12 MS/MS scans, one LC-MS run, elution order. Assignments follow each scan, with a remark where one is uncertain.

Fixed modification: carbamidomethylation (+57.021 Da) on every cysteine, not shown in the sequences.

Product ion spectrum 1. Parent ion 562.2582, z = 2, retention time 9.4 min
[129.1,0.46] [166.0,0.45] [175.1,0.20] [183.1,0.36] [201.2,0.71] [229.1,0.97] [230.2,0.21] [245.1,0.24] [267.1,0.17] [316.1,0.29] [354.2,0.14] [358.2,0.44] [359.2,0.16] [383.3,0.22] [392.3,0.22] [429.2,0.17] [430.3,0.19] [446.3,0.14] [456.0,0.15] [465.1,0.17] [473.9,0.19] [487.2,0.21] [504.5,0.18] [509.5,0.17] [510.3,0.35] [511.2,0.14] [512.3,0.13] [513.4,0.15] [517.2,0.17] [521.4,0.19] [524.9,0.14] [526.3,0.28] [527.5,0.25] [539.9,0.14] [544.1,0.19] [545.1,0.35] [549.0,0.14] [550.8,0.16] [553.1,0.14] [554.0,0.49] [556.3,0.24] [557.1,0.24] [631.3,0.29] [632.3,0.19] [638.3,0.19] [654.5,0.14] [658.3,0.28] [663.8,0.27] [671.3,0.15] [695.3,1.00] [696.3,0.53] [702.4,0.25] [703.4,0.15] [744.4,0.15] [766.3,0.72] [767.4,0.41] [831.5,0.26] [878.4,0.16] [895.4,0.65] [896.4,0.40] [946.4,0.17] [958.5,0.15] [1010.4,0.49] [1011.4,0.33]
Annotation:
166.0,y(1)
201.2,a(2)
229.1,b(2)
267.1,y(2)
354.2,y(3)
358.2,b(3)
429.2,b(4)
510.3,y(4)
511.2,y(4) iso1
638.3,y(5)
695.3,y(6)
696.3,y(6) iso1
766.3,y(7)
767.4,y(7) iso1
895.4,y(8)
896.4,y(8) iso1
958.5,b(9)
1010.4,y(9)
1011.4,y(9) iso1
Ranked matches:
1. LDEAGQRSTM[Oxidation], 0.99
Chemical formula: C43H74N14O19S | Calculated monoisotopic mass: 1122.4975 Da | Mass error: +3.8 ppm | Backbone bonds with an ion: 9 of 9 | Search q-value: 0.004 | Termini: one end was not made by the enzyme

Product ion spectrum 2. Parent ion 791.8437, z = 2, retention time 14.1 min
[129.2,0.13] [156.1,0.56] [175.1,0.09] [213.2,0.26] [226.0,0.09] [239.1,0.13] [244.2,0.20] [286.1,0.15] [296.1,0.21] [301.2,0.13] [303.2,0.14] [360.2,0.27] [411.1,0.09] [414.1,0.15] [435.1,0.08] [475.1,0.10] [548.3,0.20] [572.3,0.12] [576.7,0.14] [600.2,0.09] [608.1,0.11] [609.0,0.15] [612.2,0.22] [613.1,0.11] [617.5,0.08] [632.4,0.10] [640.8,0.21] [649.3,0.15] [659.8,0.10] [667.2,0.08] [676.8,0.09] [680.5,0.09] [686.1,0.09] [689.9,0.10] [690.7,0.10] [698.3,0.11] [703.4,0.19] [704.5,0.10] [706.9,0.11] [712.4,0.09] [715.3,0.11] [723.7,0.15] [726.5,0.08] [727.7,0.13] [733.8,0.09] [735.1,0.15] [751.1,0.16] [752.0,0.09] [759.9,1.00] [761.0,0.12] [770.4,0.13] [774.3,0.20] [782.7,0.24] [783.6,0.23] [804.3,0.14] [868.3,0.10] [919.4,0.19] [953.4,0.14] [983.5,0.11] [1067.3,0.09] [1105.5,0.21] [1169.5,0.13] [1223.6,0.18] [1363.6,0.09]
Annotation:
156.1,y(1)
213.2,y(2)
286.1,b(3)
360.2,y(3)
414.1,b(4)
475.1,y(4)
572.3,a(5)
600.2,b(5)
612.2,y(5)
613.1,y(5) iso1
649.3,y(10)++
698.3,b(6)-NH3
706.9,y(11)++
715.3,b(6)
868.3,y(7)
953.4,b(8)-H2O
983.5,y(8)
1169.5,y(9)
1223.6,b(10)
Ranked matches:
1. IGDQWDKQHDM[Oxidation]GH, 0.99
Chemical formula: C66H95N21O23S | Calculated monoisotopic mass: 1581.6630 Da | Mass error: +6.2 ppm | Backbone bonds with an ion: 10 of 12 | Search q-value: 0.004 | Termini: one end was not made by the enzyme

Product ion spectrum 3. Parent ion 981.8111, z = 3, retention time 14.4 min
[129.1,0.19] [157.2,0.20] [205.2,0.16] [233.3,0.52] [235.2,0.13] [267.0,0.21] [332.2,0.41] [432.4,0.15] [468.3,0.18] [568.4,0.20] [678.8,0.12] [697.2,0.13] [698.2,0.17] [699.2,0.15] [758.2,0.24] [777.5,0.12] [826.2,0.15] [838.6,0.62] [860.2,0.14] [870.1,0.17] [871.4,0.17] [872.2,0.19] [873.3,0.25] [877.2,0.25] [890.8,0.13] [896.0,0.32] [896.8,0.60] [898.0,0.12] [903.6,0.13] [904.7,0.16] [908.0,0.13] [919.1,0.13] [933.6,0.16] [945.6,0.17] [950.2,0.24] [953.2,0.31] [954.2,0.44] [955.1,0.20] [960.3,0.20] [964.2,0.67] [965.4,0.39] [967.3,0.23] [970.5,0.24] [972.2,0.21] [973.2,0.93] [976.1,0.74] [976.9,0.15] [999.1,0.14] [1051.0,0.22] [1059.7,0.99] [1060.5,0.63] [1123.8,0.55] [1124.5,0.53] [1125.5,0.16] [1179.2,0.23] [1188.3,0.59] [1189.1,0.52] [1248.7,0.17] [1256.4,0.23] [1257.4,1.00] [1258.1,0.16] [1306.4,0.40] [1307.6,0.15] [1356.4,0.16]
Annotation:
157.2,y(1)-H2O
205.2,a(2)
233.3,b(2)
332.2,b(3)
568.4,b(5)
697.2,b(6)
871.4,y(25)+++
896.0,y(18)++
953.2,y(19)++
1059.7,y(21)++
1123.8,y(22)++
1179.2,y(23)-H2O++
1188.3,y(23)++
1256.4,y(24)++
1306.4,y(25)++
Ranked matches:
1. TMVVHEKPDDLGRGGNEESTKTGNAGSR isolated at M+1, 0.90
Chemical formula: C118H196N40O46S | Calculated monoisotopic mass: 2941.3948 Da | Backbone bonds with an ion: 8 of 27 | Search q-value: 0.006 | Taxon: Sus scrofa

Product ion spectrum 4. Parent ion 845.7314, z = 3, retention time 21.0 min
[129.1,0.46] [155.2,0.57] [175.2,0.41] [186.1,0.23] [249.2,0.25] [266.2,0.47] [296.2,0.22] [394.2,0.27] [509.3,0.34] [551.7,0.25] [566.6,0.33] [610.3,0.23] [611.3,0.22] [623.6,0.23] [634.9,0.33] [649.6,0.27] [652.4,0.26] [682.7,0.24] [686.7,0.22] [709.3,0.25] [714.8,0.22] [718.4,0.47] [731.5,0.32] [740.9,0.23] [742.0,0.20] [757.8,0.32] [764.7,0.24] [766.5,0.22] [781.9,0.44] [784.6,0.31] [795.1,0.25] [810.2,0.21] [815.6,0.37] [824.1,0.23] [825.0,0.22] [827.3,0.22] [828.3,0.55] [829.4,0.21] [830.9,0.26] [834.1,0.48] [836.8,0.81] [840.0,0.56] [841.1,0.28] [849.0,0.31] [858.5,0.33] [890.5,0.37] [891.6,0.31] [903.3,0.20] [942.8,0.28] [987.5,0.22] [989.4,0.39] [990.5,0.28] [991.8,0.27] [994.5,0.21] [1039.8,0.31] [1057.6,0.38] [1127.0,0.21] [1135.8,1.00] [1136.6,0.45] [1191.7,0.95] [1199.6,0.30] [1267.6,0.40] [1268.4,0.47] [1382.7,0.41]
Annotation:
175.2,y(1)
249.2,b(2)-NH3
266.2,b(2)
394.2,a(4)
652.4,b(6)
709.3,b(7)
718.4,y(6)
757.8,y(21)+++
840.0,precursor-H2O+++
890.5,y(8)
942.8,y(17)++
989.4,y(9)
990.5,y(9) iso1
991.8,y(18)++
1057.6,y(19)++
1135.8,y(21)++
1199.6,y(22)++
1267.6,y(11)
1268.4,b(12)
1382.7,y(12)
Ranked matches:
1. HQGVMVGMGQKDS[Formyl]YVGDEAQSKR, 0.85
2. something unlisted, 0.15
Chemical formula: C104H167N33O37S2 | Calculated monoisotopic mass: 2534.1642 Da | Mass error: +3.2 ppm | Backbone bonds with an ion: 12 of 22 | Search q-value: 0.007

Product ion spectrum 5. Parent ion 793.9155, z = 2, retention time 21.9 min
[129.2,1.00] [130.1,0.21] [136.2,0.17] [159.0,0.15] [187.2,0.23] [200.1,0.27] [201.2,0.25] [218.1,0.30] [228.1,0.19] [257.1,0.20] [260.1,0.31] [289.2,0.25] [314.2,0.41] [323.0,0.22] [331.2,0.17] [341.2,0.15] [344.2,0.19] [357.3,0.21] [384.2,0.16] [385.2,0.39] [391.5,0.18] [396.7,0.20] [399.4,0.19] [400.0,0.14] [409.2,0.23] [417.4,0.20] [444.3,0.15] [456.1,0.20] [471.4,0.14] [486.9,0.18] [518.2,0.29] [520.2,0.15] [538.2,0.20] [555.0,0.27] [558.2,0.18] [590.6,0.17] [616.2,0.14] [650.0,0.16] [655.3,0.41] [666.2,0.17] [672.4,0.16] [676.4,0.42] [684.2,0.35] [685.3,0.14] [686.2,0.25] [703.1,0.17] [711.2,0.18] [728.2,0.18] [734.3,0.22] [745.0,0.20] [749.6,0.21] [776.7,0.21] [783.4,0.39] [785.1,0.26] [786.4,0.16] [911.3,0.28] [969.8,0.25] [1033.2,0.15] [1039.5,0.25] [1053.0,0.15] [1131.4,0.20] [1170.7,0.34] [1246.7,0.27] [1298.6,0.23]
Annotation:
200.1,y(2)-H2O
218.1,y(2)
289.2,y(3)
323.0,b(3)-H2O
341.2,b(3)
417.4,y(4)
538.2,b(5)-NH3
650.0,b(11)++
666.2,b(6)-H2O
676.4,y(6)
684.2,b(6)
685.3,b(6) iso1
783.4,b(7)
785.1,precursor-H2O++
911.3,b(8)
1039.5,b(9)
1170.7,b(10)
1246.7,y(11)
1298.6,b(11)
Ranked matches:
1. KPDTIEVQQMKAQA, 0.99
Chemical formula: C67H115N19O23S | Calculated monoisotopic mass: 1585.8134 Da | Mass error: +1.9 ppm | Backbone bonds with an ion: 8 of 13 | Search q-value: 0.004 | Termini: one end was not made by the enzyme

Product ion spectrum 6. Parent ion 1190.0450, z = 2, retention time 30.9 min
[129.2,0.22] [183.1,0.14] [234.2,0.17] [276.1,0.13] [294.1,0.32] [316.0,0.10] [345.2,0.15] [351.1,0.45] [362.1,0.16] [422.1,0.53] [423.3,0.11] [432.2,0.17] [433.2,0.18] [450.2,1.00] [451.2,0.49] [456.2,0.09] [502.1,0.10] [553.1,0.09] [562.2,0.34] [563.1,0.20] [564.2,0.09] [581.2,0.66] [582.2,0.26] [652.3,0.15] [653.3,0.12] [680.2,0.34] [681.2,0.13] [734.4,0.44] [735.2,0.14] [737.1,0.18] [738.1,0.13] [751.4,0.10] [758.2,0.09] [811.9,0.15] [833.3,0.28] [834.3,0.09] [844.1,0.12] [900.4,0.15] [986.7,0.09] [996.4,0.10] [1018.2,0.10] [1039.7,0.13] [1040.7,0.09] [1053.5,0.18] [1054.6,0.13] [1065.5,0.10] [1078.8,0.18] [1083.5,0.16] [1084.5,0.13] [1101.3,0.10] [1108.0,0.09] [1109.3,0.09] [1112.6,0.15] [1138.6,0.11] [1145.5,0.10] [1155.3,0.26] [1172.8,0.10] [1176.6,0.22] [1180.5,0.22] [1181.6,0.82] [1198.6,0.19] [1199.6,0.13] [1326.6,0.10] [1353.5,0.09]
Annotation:
234.2,y(2)
276.1,b(2)-H2O
294.1,b(2)
345.2,y(3)-NH3
351.1,b(3)
362.1,y(3)
432.2,b(4)-H2O
433.2,y(4)
450.2,b(4)
562.2,y(5)
581.2,b(5)
582.2,b(5) iso1
652.3,a(6)
680.2,b(6)
681.2,b(6) iso1
734.4,y(7)
735.2,y(7) iso1
833.3,y(8)
834.3,y(8) iso1
996.4,y(9)
1053.5,b(10)
1054.6,b(10) iso1
1083.5,y(10)
1084.5,y(10) iso1
1180.5,y(11)-H2O
1198.6,y(11)
1199.6,y(11) iso1
1326.6,y(12)
Ranked matches:
1. [Formyl]-HQGVMVGMGQKDSYVGDEAQSK, 0.90
Chemical formula: C98H155N29O36S2 | Calculated monoisotopic mass: 2378.0631 Da | Mass error: +5.2 ppm | Backbone bonds with an ion: 15 of 21 | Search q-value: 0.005

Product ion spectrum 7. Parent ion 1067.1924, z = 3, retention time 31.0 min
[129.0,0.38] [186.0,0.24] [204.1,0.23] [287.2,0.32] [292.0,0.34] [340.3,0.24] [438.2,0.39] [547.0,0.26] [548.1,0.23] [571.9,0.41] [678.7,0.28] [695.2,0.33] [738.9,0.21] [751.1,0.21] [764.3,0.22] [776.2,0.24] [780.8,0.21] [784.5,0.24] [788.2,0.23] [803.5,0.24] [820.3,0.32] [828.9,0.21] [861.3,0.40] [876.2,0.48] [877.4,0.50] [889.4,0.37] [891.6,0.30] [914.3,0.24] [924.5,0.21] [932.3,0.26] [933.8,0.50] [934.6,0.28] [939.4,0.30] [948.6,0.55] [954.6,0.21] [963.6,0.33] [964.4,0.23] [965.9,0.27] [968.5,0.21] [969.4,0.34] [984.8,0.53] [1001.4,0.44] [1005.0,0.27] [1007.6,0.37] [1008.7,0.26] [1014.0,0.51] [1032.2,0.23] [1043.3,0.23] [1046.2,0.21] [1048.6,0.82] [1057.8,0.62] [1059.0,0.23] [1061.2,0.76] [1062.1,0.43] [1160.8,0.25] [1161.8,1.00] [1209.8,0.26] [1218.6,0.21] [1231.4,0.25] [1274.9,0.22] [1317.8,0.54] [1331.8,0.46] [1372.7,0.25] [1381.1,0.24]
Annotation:
287.2,b(4)
438.2,y(3)
738.9,b(14)++
751.1,b(21)+++
764.3,b(8)-H2O
788.2,y(15)++
803.5,b(15)-H2O++
861.3,y(16)++
877.4,y(8)
939.4,y(17)++
948.6,y(9)
984.8,b(18)++
1014.0,y(28)+++
1209.8,b(23)++
1317.8,y(24)++
1331.8,y(13)
1381.1,b(27)++
Ranked matches:
1. ASGANYAFHKESGRFQDTGPQAPVGSVYQK isolated at M+2, 0.90
Chemical formula: C141H209N41O45 | Calculated monoisotopic mass: 3196.5326 Da | Backbone bonds with an ion: 12 of 29

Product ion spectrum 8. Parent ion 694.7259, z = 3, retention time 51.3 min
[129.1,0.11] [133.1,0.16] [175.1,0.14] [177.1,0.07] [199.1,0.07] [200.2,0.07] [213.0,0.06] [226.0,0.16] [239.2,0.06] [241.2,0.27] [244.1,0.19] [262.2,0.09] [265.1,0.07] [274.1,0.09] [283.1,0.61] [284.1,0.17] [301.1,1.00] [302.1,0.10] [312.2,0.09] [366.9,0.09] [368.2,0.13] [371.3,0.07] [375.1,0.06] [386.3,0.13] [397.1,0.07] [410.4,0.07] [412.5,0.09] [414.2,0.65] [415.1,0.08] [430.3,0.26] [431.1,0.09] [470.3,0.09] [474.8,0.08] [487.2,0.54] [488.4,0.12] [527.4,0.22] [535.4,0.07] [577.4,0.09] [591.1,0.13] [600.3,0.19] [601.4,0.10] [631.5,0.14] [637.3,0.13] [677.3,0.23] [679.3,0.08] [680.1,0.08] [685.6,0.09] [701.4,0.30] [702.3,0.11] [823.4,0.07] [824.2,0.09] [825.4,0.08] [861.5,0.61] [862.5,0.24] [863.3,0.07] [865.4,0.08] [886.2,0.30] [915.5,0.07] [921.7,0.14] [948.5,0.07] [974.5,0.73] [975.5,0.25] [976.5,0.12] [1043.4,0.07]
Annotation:
175.1,y(1)
213.0,a(2)
241.2,b(2)
244.1,y(4)++
312.2,b(3)
366.9,y(7)++
410.4,y(8)++
470.3,y(4)-NH3
474.8,b(10)++ or y(9)++
487.2,y(4)
488.4,y(4) iso1
591.1,y(18)+++
631.5,y(6)
886.2,y(18)++
921.7,y(19)++
Ranked matches:
1. [Formyl]-IVAPGKGILAADESTGSIAKR, 0.35
2. something unlisted, 0.65

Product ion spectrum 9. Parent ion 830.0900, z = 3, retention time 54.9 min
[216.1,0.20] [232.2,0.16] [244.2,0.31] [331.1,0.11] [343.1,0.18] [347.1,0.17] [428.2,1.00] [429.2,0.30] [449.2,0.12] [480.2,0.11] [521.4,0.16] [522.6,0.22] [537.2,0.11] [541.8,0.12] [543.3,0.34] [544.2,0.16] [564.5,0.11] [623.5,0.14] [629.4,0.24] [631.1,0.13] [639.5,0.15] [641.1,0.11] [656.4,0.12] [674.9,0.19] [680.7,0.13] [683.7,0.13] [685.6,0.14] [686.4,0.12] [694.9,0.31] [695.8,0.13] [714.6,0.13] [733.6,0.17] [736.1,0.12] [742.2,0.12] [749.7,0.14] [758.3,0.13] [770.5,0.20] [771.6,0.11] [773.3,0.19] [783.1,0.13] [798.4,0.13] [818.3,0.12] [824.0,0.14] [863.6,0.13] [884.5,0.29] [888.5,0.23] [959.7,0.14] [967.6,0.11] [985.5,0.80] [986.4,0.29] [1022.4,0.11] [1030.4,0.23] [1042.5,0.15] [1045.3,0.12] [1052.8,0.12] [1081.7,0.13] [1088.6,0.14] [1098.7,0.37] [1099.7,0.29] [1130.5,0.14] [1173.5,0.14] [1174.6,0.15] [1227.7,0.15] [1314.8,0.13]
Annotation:
232.2,y(2)
331.1,y(3)
343.1,b(3)
428.2,y(4)
429.2,y(4) iso1
480.2,b(9)++
543.3,y(5)
544.2,y(5) iso1
631.1,b(12)++
656.4,y(6)
694.9,b(13)++
770.5,y(7)
771.6,y(7) iso1
773.3,b(7)
884.5,y(8)
888.5,b(8)
985.5,y(9)
986.4,y(9) iso1
1030.4,b(19)++
1042.5,b(10)-H2O
1098.7,y(10)
1099.7,y(10) iso1
1173.5,b(11)
Ranked matches:
1. DARKACADATLSQITNNIDPVGR isolated at M+2, 0.99
Chemical formula: C101H172N34O37S | Calculated monoisotopic mass: 2485.2343 Da | Backbone bonds with an ion: 15 of 22 | Taxon: Sus scrofa

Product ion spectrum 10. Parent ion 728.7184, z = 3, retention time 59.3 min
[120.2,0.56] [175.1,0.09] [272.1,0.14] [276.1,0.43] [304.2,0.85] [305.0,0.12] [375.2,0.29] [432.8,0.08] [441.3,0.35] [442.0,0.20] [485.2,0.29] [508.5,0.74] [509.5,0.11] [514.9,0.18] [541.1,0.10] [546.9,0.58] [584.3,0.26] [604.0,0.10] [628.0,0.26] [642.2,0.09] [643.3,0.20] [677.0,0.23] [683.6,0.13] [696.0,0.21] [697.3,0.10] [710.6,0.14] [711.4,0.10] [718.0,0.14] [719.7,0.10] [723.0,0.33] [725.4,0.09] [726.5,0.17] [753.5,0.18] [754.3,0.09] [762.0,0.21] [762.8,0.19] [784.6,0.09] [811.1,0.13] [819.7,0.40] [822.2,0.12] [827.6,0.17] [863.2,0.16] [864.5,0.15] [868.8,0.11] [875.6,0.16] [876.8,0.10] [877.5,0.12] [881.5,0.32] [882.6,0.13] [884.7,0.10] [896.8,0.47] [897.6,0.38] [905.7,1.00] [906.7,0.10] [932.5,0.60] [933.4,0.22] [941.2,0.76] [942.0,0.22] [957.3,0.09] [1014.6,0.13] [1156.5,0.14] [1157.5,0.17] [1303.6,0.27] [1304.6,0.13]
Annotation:
175.1,y(1)
272.1,y(2)
276.1,a(3)
304.2,b(3)
375.2,b(4)
441.3,y(8)++
485.2,y(4)
508.5,y(14)+++
514.9,y(9)++
546.9,y(15)+++
584.3,y(5)
604.0,y(17)+++
628.0,y(18)+++
643.3,b(13)-H2O++
677.0,y(19)+++
697.3,y(6)
723.0,precursor-H2O+++
726.5,y(13)++
762.0,y(14)++
819.7,y(15)++
864.5,y(8)-NH3
881.5,y(8)
882.6,y(8) iso1
905.7,y(17)++
941.2,y(18)++
1014.6,y(19)++
1156.5,b(12)
1303.6,b(13)
1304.6,b(13) iso1
Ranked matches:
1. [Formyl]-AGFAGDDAPRAVFPSIVGRPR, 0.80
2. something unlisted, 0.20

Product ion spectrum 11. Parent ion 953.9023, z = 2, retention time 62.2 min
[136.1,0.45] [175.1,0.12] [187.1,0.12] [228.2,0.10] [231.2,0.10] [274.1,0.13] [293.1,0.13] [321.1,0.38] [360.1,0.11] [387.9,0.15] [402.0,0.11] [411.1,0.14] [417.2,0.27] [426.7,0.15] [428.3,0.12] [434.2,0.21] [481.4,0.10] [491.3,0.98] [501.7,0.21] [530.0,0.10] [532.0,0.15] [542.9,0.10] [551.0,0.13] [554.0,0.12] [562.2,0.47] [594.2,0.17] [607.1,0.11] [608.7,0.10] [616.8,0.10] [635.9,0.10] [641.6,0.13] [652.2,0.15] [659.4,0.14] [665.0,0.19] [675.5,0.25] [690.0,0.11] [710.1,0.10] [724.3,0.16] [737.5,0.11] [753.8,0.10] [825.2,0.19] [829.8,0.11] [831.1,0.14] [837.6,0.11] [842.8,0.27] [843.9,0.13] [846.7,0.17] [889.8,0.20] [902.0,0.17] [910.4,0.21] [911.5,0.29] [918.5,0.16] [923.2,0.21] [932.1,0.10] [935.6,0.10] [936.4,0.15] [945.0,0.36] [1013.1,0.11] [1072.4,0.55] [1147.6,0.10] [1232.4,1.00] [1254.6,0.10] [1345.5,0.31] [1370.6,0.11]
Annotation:
136.1,imm. Y
175.1,y(1)
293.1,a(2)
321.1,b(2)
360.1,y(3)
417.2,y(4)
434.2,b(3)
491.3,b(4)
562.2,b(5)
616.8,y(10)++
724.3,y(6)
737.5,y(13)++
825.2,y(7)
945.0,precursor-H2O++
1072.4,y(9)
1232.4,y(10)
1345.5,y(11)
Ranked matches:
1. [Formyl]-EYLGAICSCTCFGGQR, 0.90
Chemical formula: C78H119N23O27S3 | Calculated monoisotopic mass: 1905.7808 Da | Mass error: +4.9 ppm | Backbone bonds with an ion: 11 of 15 | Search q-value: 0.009

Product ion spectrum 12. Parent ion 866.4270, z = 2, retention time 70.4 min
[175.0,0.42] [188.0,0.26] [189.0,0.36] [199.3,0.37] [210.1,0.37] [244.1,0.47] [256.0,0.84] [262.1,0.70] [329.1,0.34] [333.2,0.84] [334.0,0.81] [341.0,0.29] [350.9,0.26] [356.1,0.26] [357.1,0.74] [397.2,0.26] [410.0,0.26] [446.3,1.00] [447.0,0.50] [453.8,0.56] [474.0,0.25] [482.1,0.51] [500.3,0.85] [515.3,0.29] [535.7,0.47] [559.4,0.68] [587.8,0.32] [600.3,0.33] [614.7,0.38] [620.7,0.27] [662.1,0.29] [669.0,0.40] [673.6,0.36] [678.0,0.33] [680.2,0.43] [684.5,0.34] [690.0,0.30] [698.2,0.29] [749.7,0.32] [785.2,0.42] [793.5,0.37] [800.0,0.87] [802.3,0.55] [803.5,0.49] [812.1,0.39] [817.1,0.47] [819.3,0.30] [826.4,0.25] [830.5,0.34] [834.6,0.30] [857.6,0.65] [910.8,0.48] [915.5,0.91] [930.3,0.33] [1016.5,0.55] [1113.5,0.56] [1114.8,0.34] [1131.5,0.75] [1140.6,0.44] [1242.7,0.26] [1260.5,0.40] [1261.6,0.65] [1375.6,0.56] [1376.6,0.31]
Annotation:
175.0,y(1)
256.0,b(3)
262.1,y(2)
333.2,y(3)
357.1,b(4)
446.3,y(4)
559.4,y(5)
698.2,b(7)-H2O
802.3,y(7)
817.1,b(8)
857.6,precursor-H2O++
915.5,y(8)
930.3,b(9)
1016.5,y(9)
1131.5,y(10)
1260.5,y(11)
1375.6,y(12)
1376.6,y(12) iso1
Ranked matches:
1. [Formyl]-GLGTDEDTLNEILASR, 0.85
2. something unlisted, 0.15
Chemical formula: C71H118N20O30 | Calculated monoisotopic mass: 1730.8323 Da | Mass error: +4.1 ppm | Backbone bonds with an ion: 12 of 15 | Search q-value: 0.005

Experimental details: The sample was obtained from Sus scrofa domesticus. Experimental condition: strain: Duroc; material: seminal plasma extracellular vesicles; method: nano-LC C18, Orbitrap Fusion Lumos, positive mode, data-dependent acquisition. Peptides were generated by digestion with trypsin. Fragmentation was carried out by HCD. The fragment scans are low resolution (about ±0.5 m/z).